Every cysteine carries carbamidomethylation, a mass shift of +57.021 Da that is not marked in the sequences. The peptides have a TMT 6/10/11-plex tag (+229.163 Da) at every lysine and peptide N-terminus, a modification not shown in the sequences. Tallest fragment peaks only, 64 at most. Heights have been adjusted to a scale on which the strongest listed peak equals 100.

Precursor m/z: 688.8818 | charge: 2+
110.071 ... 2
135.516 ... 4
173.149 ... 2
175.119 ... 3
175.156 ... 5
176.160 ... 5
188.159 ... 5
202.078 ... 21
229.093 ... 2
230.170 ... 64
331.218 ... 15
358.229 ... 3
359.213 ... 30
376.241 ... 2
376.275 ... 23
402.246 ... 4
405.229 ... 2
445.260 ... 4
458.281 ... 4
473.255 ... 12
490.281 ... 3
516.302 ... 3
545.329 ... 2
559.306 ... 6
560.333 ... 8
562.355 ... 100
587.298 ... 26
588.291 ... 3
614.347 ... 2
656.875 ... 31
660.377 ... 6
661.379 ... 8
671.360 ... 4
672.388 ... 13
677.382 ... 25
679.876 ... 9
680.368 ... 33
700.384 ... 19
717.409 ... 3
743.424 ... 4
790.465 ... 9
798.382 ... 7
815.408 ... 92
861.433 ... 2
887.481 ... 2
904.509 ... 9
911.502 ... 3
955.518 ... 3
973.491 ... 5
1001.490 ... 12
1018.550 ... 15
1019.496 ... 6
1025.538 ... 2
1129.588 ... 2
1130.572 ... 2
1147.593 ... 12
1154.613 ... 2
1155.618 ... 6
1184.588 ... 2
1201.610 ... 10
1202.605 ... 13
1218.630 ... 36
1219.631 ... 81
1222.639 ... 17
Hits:
1. ENNIDWK - near certain
Modifications: only the fixed ones | Molecular formula: C56[13C]8H99N13[15N]2O18 | Monoisotopic mass: 1375.7502 Da | Error: -0.8 ppm | Share of listed intensity explained: 61% | Backbone bonds with an ion: 6 of 6 | From protein: tRNA (guanosine(18)-2'-O)-methyltransferase (trmH, A0A411DU30) | Protein positions: 220-226 | Precursor neutral mass: 1375.749 Da
Identified fragments: y2 at 562.36; b5 at 815.41; cleaved tag at 230.17; parent-NH3²⁺ at 680.37; b1 at 359.21; b3 at 587.30; y3 at 677.38; y1 at 376.28; b4 at 700.38; a1 at 331.22; y6 at 1018.55; a4 at 672.39; b2 at 473.26; b6 at 1001.49; parent-H2O²⁺ at 679.88; y5 at 904.51; y4 at 790.47; b5-NH3 at 798.38; a3 at 559.31; a6 at 973.49; a2 at 445.26; internal NN at 229.09; y5-NH3 at 887.48; y2-NH3 at 545.33

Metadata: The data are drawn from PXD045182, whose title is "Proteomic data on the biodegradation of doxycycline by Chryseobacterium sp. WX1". Biological source: Chryseobacterium sp. P567. Proteins were subjected to digestion with trypsin. Mass spectrometer Orbitrap Exploris 480, fragmentation HCD.